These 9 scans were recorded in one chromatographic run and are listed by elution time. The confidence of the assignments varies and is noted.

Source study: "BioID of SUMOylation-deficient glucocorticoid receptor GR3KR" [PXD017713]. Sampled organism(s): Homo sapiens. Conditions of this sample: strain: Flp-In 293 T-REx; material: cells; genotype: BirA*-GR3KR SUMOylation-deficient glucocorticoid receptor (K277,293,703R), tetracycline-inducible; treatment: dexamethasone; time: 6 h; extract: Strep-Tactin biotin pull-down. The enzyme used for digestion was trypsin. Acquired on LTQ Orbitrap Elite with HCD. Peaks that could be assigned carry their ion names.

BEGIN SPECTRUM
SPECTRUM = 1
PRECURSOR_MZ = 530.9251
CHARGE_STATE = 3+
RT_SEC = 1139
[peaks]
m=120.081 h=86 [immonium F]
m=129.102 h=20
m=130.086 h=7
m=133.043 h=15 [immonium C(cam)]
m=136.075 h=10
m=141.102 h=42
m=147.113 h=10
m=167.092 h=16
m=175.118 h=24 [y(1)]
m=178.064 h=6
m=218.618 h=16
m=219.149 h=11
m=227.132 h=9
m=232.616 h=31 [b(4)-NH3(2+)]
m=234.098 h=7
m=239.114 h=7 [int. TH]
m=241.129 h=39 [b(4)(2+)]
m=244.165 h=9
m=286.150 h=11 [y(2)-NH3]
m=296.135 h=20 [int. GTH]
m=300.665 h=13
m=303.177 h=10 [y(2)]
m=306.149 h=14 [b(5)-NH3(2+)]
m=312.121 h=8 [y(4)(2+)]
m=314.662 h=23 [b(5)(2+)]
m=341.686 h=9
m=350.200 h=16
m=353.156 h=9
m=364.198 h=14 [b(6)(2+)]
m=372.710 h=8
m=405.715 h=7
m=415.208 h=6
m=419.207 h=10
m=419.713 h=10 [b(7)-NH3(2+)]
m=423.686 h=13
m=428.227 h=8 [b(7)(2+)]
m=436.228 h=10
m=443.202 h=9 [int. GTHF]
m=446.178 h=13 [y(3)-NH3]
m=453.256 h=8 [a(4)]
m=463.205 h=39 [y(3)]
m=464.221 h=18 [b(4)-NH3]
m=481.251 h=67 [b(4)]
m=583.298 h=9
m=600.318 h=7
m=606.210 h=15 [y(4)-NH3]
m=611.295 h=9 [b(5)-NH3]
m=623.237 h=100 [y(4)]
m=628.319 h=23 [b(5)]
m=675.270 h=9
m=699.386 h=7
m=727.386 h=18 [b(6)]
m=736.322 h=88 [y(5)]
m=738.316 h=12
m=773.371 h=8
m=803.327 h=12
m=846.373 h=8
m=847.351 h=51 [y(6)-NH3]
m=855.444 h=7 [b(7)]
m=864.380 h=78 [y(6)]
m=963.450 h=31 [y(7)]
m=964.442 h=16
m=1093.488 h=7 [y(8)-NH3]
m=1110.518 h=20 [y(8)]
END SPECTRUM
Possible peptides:
1. [+57.0215]-KGTHFVQLC[+57.0215]C[+57.0215]QR | low, 55%
2. KGTH[+57.0215]FVQLC[+57.0215]C[+57.0215]QR | very low, 15%
3. something else | very low, 30%
Precursor neutral mass: 1589.753 Da

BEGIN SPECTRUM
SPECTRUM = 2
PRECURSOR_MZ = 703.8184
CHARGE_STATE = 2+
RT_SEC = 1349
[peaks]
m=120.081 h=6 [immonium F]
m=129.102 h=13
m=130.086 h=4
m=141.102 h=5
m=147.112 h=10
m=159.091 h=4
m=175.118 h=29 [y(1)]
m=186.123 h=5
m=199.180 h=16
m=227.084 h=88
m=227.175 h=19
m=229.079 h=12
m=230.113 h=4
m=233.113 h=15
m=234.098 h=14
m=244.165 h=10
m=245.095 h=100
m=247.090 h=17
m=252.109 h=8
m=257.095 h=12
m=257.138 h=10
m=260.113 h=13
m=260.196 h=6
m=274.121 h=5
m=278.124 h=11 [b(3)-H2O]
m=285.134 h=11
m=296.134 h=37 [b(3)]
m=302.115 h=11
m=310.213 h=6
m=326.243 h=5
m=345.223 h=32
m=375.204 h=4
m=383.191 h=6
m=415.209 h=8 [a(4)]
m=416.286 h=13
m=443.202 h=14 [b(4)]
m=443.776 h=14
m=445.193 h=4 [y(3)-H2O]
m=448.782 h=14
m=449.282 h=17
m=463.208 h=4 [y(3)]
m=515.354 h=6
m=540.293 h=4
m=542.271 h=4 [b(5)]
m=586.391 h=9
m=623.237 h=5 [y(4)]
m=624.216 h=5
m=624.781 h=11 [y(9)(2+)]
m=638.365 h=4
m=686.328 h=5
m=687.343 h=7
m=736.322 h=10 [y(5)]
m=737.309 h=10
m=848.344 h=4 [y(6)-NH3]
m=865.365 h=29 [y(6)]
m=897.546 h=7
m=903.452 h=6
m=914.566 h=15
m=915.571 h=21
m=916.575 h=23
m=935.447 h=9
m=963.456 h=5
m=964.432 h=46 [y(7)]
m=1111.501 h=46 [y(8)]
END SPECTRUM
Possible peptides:
1. GTHFVQ[+0.9840]LC[+57.0215]C[+57.0215]QR | fairly high, 90%
Modified residues: deamidation on Q6, carbamidomethylation on C8 and carbamidomethylation on C9; Mass error: -0.6 ppm; Explained intensity: 29%; Protein's organism: Homo sapiens; Precursor neutral mass: 1405.622 Da; Residues the ladder does not order: G1-T2, C9-Q10

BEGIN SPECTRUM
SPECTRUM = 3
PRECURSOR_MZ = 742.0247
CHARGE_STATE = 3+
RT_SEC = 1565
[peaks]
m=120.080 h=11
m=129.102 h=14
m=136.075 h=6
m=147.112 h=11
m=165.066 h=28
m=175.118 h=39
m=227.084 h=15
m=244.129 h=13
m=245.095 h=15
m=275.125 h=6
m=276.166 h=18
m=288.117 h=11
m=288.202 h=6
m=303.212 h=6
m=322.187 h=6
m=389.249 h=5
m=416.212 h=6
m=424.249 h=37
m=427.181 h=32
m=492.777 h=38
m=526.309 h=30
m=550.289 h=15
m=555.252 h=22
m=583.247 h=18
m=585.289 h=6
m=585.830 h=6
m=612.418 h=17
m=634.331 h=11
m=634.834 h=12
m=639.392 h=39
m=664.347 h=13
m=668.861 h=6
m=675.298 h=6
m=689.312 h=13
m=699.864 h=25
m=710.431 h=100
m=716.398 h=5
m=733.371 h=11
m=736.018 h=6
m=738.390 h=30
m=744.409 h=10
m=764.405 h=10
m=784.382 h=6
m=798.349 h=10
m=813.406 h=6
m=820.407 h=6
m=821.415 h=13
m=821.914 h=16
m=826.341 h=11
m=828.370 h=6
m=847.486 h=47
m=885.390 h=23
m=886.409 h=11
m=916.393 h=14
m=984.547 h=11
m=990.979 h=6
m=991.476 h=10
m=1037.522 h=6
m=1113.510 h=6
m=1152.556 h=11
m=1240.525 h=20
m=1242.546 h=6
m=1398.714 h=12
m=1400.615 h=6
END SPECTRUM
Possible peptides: unassigned
Precursor neutral mass: 2223.052 Da

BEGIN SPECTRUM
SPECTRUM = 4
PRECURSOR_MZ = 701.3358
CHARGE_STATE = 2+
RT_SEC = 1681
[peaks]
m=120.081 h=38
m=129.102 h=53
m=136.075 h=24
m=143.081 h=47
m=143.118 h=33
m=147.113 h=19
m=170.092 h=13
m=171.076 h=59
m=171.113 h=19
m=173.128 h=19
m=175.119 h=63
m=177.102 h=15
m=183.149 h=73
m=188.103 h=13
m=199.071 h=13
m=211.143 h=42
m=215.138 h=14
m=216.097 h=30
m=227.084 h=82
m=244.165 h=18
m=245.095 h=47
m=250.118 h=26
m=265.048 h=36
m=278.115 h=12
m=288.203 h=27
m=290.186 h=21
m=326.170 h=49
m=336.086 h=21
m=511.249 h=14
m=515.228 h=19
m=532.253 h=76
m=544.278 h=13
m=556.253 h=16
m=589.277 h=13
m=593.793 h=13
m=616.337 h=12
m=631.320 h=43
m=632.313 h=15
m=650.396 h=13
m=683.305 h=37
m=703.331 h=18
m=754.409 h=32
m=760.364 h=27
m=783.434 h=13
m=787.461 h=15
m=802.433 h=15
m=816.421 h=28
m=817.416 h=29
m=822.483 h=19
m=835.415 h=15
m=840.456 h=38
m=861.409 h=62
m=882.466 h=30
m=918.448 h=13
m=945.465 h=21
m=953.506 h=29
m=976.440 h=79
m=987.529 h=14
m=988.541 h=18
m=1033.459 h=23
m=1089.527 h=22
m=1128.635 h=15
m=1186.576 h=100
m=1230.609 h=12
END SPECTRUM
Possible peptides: no confident match
Precursor neutral mass: 1400.657 Da

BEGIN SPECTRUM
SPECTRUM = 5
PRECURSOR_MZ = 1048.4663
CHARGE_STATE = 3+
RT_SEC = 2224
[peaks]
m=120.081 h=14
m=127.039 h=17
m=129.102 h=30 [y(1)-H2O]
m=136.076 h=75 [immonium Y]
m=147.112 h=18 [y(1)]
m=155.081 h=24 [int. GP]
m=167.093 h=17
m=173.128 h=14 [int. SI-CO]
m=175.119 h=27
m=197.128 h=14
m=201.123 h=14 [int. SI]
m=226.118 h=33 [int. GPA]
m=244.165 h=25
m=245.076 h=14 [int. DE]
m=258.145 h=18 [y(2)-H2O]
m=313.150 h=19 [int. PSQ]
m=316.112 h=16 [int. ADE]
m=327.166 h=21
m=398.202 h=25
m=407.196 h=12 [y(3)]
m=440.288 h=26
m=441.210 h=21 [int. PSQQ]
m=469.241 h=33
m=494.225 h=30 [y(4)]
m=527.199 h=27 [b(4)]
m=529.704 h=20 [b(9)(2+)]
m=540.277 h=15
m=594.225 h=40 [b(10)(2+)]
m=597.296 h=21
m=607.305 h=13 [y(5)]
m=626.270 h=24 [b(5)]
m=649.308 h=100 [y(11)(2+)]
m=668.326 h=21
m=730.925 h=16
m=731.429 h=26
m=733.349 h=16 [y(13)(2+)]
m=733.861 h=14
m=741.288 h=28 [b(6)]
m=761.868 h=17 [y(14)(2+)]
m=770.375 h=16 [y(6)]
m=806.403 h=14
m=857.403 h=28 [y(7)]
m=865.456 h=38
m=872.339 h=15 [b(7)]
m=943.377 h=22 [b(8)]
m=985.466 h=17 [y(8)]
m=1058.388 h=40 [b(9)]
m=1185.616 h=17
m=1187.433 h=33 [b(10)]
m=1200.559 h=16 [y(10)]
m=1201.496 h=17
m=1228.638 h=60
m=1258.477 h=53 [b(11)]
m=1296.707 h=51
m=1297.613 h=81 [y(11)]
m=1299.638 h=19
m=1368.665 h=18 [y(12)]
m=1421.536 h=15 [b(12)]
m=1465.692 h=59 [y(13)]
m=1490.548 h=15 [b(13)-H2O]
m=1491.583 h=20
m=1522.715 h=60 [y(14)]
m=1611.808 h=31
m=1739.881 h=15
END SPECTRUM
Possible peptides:
1. NSMH[+57.0215]VDMADEAYSIGPAPSQQSYLSMEK | low, 50%
2. [+57.0215]-NSMHVDMADEAYSIGPAPSQQSYLSMEK | very low, 15%
3. NSM[+57.0215]HVDMADEAYSIGPAPSQQSYLSMEK | very low, 5%
4. something else | very low, 30%
Precursor neutral mass: 3142.377 Da

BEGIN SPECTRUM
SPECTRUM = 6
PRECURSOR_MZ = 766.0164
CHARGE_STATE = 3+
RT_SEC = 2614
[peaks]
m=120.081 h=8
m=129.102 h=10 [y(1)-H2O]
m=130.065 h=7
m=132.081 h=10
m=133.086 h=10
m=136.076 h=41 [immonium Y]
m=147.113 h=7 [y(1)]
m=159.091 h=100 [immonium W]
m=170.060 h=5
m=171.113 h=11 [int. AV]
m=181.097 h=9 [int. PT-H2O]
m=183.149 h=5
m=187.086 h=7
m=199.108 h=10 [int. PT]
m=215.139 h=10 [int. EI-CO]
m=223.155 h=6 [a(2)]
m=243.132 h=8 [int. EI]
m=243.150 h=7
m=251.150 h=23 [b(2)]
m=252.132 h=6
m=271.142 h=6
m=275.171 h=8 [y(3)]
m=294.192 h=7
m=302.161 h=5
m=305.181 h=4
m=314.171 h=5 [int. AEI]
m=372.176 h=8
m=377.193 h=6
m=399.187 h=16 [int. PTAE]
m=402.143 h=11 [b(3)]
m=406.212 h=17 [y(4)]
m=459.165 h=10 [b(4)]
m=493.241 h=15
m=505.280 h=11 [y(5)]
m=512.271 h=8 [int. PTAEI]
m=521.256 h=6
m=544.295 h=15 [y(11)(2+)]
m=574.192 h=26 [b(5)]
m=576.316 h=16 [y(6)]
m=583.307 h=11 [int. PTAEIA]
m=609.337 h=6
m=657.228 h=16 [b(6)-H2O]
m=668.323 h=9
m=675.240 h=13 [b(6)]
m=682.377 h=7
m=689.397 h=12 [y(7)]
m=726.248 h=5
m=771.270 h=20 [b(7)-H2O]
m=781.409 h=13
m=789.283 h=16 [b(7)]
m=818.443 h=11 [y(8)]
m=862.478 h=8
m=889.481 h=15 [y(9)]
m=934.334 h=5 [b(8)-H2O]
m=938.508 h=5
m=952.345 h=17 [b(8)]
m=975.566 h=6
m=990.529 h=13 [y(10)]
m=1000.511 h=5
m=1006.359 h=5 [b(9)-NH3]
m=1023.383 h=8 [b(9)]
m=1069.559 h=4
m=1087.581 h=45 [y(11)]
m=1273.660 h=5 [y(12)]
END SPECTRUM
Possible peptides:
1. HLC[+47.9847]GDTNYAWPTAEIAVMGAK | fairly high, 90%
Modified residues: trioxidation on C3; Mass error: -1.1 ppm; Explained intensity: 75%; Protein's organism: Homo sapiens; Precursor neutral mass: 2295.027 Da; Residues the ladder does not order: H1-L2, G19-A20

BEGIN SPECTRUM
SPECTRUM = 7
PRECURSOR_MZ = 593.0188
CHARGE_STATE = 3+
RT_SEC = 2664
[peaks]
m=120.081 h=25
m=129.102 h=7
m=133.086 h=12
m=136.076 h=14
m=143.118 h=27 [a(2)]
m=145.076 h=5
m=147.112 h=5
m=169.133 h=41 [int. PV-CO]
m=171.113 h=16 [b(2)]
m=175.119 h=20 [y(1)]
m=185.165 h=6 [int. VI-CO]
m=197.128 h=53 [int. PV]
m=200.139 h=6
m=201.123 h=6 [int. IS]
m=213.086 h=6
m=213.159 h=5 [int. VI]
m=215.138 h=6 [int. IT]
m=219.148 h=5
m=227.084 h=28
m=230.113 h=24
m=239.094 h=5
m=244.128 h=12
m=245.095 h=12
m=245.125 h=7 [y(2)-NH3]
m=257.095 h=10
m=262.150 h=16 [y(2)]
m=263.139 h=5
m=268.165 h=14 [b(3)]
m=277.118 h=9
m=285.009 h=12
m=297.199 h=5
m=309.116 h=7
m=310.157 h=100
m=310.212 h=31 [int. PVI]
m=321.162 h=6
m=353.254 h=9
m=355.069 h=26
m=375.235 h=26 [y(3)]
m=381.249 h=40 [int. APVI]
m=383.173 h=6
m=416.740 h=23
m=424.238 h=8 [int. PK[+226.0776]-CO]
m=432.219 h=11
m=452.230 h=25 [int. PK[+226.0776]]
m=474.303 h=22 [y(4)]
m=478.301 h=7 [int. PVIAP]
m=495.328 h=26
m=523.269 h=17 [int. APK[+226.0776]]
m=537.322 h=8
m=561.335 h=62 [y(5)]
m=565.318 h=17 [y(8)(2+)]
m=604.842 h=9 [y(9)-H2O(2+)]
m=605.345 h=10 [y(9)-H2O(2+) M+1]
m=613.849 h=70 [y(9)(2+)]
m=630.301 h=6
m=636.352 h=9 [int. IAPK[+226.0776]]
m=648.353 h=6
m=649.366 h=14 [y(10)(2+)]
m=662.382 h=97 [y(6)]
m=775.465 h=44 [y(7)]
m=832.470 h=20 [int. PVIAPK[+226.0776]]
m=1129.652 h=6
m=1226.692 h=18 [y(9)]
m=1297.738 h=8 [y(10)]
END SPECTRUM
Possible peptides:
1. VAPVIAPK[+226.0776]ITSVISR | fairly high, 90%
Modified residues: biotinylation on K8; Mass error: +0.8 ppm; Explained intensity: 63%; Protein's organism: Homo sapiens; Precursor neutral mass: 1776.035 Da; Residues the ladder does not order: V1-A2, V4-I5

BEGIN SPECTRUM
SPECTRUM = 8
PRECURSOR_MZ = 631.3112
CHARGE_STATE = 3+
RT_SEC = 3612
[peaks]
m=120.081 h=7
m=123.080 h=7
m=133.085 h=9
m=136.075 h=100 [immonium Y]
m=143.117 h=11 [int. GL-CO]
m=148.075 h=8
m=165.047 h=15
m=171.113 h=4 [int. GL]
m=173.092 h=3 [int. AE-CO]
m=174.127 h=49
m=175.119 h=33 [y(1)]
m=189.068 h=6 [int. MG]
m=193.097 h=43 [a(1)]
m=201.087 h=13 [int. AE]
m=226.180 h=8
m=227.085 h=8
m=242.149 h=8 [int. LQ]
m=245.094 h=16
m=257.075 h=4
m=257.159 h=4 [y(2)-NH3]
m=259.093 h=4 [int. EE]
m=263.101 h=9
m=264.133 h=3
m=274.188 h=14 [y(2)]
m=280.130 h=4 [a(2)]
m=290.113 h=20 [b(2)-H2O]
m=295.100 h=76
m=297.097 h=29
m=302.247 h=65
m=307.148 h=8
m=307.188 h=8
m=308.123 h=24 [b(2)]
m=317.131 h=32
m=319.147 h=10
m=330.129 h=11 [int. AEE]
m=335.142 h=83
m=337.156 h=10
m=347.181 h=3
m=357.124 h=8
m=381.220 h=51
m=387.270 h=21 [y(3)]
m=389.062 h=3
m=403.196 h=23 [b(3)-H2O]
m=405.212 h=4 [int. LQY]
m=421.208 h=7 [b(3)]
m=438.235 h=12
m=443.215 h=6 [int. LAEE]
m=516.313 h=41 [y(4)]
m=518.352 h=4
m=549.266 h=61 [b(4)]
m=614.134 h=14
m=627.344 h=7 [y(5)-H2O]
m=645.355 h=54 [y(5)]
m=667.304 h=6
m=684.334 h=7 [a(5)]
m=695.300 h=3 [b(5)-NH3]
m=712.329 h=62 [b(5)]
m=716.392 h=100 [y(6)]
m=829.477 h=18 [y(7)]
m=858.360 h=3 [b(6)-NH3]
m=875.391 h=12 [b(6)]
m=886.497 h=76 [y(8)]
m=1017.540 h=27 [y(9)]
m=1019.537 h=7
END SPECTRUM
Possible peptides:
1. [+57.0215]-YSLQYYMGLAEELVR | medium, 75%
2. something else | very low, 25%
Precursor neutral mass: 1890.912 Da

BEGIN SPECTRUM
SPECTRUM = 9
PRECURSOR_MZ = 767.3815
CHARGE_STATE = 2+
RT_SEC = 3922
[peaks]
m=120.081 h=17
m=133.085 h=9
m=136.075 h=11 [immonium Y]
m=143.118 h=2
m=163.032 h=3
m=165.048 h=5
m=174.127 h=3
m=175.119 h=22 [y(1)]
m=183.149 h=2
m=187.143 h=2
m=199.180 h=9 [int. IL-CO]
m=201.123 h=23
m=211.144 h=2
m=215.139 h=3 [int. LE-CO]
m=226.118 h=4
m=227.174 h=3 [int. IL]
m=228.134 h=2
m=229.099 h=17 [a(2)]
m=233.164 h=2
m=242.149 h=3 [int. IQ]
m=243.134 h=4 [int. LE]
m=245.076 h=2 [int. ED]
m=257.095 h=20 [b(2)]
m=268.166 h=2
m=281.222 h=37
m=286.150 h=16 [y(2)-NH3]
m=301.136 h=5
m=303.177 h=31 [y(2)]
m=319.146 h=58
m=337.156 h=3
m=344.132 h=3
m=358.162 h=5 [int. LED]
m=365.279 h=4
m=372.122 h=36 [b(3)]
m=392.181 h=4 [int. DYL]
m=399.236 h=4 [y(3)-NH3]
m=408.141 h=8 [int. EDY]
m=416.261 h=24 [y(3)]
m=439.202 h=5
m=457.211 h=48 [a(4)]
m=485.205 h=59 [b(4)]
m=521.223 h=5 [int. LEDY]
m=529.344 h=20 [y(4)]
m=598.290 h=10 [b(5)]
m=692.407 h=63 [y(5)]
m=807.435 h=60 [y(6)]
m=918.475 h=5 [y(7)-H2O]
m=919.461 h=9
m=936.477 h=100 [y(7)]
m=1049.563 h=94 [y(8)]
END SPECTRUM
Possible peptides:
1. C[+39.9949]LDILEDYLIQR | medium, 75%
2. something else | very low, 25%
Precursor neutral mass: 1532.748 Da